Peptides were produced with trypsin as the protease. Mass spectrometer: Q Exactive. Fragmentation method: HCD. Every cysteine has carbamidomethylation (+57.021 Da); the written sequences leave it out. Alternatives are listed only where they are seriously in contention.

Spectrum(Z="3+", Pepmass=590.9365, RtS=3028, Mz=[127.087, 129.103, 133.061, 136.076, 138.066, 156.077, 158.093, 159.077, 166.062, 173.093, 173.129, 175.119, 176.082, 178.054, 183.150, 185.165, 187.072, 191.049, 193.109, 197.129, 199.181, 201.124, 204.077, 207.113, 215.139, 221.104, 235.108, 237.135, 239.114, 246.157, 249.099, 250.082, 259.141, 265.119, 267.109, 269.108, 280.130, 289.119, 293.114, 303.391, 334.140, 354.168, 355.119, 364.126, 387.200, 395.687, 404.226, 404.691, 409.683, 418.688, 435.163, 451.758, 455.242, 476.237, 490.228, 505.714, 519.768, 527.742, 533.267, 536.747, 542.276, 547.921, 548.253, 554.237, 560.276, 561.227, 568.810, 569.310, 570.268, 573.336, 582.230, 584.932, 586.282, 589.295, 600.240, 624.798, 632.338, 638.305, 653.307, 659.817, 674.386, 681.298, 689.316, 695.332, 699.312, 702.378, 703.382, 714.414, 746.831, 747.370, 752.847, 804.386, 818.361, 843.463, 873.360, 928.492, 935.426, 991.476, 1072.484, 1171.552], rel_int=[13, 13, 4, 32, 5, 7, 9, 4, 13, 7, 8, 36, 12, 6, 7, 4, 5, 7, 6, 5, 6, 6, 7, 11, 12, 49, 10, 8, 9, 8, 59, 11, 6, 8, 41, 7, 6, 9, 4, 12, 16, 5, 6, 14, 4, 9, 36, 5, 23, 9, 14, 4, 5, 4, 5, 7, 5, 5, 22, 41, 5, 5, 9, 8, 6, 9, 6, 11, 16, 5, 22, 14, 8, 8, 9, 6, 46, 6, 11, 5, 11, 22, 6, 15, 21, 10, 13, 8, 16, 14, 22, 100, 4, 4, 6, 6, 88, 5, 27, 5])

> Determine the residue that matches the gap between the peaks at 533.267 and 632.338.
The spacing of 99.071 matches valine (V), whose residue mass is 99.068.

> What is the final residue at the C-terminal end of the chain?
That is arginine (R).

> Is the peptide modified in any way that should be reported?
No modification to report.

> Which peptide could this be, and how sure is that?
EHDAFVHMGDVEGATR [high, 99%]

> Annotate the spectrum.
158.093: y1-NH3; 159.077: DA-CO internal; 173.093: AT internal; 175.119: y1; 187.072: DA internal; 237.135: VH internal; 239.114: a2; 249.099: b2-H2O; 259.141: y2-NH3; 267.109: b2; 269.108: HM internal; 334.140: DAF internal; 364.126: b3-H2O; 387.200: y4-NH3; 404.226: y4; 409.683: b7-H2O++; 418.688: b7++; 435.163: b4-H2O; 455.242: AFVH internal; 527.742: y10-H2O++; 533.267: y5; 536.747: y10++; 547.921: y15+++; 548.253: y15+++ isotope; 561.227: b10-H2O++; 582.230: b5-H2O; 584.932: precursor-H2O+++; 586.282: y11++; 600.240: b5; 632.338: y6; 659.817: y12++; 681.298: b6-H2O; 695.332: y13++; 699.312: b6; 747.370: y7; 752.847: y14++; 804.386: y8; 818.361: b7-H2O; 935.426: y9; 1072.484: y10; 1171.552: y11